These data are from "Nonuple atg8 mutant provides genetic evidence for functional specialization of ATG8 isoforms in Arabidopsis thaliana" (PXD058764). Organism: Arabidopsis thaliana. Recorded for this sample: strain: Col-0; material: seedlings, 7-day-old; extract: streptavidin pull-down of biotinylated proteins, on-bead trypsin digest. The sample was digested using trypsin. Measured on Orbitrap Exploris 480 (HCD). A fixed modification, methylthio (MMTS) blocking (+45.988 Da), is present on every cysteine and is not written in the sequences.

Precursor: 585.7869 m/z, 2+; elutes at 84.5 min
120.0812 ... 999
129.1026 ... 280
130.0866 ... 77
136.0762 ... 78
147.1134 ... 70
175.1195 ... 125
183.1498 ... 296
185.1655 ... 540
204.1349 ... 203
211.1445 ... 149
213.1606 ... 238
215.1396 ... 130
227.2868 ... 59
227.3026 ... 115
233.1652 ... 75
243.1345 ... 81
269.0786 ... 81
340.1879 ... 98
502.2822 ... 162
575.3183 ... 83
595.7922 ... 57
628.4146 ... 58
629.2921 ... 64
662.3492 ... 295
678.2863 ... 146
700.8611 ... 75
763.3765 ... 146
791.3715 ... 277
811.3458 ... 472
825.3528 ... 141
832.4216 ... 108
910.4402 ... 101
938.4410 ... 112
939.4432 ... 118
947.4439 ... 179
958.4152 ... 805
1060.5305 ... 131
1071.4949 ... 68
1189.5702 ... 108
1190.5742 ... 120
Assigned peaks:
m/z 120.0812: F immonium
m/z 175.1195: y1
m/z 185.1655: a2
m/z 213.1606: b2
m/z 215.1396: EI-CO internal
m/z 243.1345: EI internal
m/z 575.3183: y5
m/z 662.3492: y6
m/z 811.3458: y7
m/z 939.4432: b8
m/z 958.4152: y8
m/z 1071.4949: y9
Sequence: VLFCSTEIGR
Conf.: 0.99
Could also be: -
Mods: only the fixed ones
Elemental formula: C50H83N13O15S2
Calculated mass: 1169.5573 Da
Precursor error: +1.7 ppm
Intensity explained: 53%
Measured neutral mass: 1169.559 Da
Residues whose order the peaks leave open: T6-I8